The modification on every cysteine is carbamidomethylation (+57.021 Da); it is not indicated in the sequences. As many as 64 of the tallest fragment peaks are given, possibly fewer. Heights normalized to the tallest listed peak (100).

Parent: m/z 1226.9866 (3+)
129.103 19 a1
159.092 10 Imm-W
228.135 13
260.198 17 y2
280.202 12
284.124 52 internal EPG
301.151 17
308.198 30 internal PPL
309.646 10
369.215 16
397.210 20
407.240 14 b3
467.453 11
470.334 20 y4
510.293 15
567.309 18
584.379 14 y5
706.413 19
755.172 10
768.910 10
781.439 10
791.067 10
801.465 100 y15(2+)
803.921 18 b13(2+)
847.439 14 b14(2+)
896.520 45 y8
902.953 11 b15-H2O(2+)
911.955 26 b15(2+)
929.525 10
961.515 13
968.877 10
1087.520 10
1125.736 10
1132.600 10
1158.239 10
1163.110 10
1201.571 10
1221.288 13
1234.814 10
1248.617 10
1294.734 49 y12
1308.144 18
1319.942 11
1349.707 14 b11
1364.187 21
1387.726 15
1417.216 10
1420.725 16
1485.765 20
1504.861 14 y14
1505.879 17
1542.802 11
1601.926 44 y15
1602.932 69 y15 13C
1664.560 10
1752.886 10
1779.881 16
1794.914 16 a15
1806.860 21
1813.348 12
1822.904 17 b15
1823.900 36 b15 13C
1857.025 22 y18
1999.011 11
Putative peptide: (+43.01)-LIHTLDDRTQLWASEPGTPPLPTSLPSQNPILK (highly likely)
Matched intensity: 56%
Bond coverage: 12 of 32
Protein: Serrate RNA effector molecule homolog (SRRT, Q9BXP5)
Taxon: Homo sapiens
Observed mass: 3677.938 Da

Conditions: The material is from Homo sapiens. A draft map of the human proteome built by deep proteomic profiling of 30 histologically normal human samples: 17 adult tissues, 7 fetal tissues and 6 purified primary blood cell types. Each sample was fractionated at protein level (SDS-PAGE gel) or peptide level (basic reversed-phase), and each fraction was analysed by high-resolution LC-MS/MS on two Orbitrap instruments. Sample details: clinical group: histologically normal; time: fetal; material: testis; extract: basic reversed-phase peptide fractionation; method: basic reversed-phase fractionation, LTQ Orbitrap Elite; fraction: 01. The digest was prepared with trypsin. These are HCD spectra.